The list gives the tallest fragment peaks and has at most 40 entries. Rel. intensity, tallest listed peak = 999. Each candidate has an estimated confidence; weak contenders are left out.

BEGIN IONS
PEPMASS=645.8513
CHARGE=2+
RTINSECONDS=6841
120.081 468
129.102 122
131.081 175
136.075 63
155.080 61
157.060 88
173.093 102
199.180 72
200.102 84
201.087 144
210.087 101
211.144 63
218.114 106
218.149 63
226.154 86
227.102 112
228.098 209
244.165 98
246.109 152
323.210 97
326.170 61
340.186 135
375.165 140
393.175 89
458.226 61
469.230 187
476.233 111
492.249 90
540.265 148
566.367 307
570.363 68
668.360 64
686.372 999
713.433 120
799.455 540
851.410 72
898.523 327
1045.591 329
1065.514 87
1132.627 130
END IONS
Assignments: y2+ = 218.149, y4+ = 476.233, y6+ = 686.372, y7+ = 799.455, y8+ = 898.523, y9+ = 1045.591, y10+ = 1132.627, b2+ = 246.109, b3+ = 393.175, b4+ = 492.249, y1-H2O+ = 129.102, y4-H2O+ = 458.226, y6-H2O+ = 668.360, b2-H2O+ = 228.098, b3-H2O+ = 375.165, a1+ = 131.081, a2+ = 218.114, internal-EA-CO = 173.093, internal-EA = 201.087, internal-LP = 211.144, internal-PLE = 340.186, internal-PLEE = 469.230, internal-PLEEA = 540.265, imm. F = 120.081
Candidate sequences:
#1 [+57.0215]-TSFVLPLEEAK | 80%
Neutral mass: 1289.688 Da

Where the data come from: The specimen is from Homo sapiens. Sample details: strain: HEK293T; material: cells; genotype: 3x-FLAG-viperin overexpression; treatment: anti-FLAG pull-down; extract: anti-FLAG immunoprecipitation. The peptides result from digestion with trypsin. MS2 spectra: HCD, acquired on Orbitrap Fusion.